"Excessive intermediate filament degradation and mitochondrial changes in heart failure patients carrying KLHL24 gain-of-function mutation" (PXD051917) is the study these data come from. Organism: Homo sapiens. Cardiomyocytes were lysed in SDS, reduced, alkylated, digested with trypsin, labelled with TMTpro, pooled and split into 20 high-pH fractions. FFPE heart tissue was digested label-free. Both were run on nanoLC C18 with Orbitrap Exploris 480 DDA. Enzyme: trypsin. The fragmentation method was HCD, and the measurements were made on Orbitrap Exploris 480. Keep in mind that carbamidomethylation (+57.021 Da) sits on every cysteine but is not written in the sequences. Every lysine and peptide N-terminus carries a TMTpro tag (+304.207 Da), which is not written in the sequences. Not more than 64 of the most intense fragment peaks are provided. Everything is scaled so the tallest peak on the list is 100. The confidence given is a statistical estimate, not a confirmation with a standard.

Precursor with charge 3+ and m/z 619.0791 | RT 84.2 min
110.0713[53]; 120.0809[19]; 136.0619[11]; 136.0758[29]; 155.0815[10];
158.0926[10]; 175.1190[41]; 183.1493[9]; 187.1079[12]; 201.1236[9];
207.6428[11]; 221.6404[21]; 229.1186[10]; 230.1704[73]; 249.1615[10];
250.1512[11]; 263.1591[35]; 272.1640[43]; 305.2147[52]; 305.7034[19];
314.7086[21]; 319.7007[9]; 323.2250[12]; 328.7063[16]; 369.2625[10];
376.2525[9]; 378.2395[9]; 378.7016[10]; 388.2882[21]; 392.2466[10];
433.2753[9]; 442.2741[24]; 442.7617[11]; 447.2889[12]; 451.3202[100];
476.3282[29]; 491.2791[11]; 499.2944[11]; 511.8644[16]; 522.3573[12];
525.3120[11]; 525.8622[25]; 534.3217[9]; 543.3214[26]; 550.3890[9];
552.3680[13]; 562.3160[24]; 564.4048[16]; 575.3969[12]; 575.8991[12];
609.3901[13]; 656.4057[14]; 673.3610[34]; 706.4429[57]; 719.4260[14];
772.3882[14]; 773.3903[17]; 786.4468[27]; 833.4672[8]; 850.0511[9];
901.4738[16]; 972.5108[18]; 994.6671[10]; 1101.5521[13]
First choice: KITVVPSAK
Probability: 99%
PTMs: only the fixed ones; Intensity explained: 25%; From protein: GTP-binding protein 4 (GTPBP4, Q9BZE4); Position in protein: 8-16; Organism: Homo sapiens; Order taken from the database: I2-T3
Fragment annotation: 451.32 y1 | 522.36 y2 | 609.39 y3 | 706.44 y4 | 369.26 b1++ | 476.33 b3++ | 525.86 b4++ | 575.40 b5++ | 305.21 intact tag | 575.90 b5++ isotope
Probable co-eluting peptide: HTLVEADIGIQAER [z=3] - 175.12 y1 | 543.32 b2 | 656.41 b3 | 673.36 y6 | 786.45 y7 | 901.47 y8 | 972.51 y9 | 1101.55 y10